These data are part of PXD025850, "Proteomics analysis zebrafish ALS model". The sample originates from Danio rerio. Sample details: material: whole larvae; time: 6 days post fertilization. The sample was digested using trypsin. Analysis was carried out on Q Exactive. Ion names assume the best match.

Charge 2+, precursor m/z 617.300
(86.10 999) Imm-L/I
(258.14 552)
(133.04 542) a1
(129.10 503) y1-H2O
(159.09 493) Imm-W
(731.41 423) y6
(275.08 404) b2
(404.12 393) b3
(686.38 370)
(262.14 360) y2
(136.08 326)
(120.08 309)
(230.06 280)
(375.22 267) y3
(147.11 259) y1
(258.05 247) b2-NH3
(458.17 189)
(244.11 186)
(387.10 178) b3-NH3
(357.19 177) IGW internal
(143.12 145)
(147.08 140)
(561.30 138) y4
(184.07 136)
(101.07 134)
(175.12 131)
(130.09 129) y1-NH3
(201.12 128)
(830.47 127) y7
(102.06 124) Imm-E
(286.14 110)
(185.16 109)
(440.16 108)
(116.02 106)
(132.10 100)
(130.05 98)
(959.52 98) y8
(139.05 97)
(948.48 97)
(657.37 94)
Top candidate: C[Carbamidomethyl]NEVIGWLDK (99%)
Modifications: carbamidomethylation on C1
Molecular formula: C54H84N14O17S
Calculated monoisotopic mass: 1232.5860 Da
Intensity explained: 60%
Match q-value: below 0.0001
Protein: Heat shock cognate 71 kDa protein (hspa8, Q90473)
Organism: Danio rerio
Neutral mass: 1232.585 Da